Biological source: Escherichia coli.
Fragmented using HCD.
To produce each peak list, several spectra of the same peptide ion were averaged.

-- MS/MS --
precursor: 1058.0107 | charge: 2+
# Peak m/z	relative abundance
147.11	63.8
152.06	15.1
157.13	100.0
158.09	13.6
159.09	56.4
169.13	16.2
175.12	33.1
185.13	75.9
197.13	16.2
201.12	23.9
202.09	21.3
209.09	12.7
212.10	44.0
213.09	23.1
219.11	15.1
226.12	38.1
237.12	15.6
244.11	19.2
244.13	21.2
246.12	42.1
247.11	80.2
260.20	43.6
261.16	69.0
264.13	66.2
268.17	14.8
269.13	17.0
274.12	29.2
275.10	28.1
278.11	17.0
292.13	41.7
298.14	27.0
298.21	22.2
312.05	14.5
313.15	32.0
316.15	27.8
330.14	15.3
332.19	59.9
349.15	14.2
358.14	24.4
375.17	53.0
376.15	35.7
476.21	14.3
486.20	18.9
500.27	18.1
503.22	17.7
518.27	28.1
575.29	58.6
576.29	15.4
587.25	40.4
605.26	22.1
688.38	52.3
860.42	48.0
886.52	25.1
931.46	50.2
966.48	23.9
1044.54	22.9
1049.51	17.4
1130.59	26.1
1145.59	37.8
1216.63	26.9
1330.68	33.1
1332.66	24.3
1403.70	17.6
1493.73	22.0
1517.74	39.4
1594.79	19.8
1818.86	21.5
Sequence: QYTQTYNATLAGDLGWANK [firm, 99%]
Modifications: none
Calculated monoisotopic mass: 2114.0069 Da
Explained intensity: 56%
Fragment annotation:
y1 147.11
LA-CO internal 157.13
imm(W) 159.09
LA internal 185.13
GW internal 244.11
y2-NH3 244.13
y2 261.16
a2 264.13
b2-H2O 274.12
b2-NH3 275.10
YN internal 278.11
b2 292.13
y3 332.19
YNA internal 349.15
b3-H2O 375.17
b3-NH3 376.15
b4-H2O 503.22
y4 518.27
y5 575.29
y5 isotope 576.29
b5-NH3 605.26
y6 688.38
y8 860.42
y9 931.46
y10 1044.54
y11 1145.59
y12 1216.63
y13 1330.68
y14 1493.73
y15 1594.79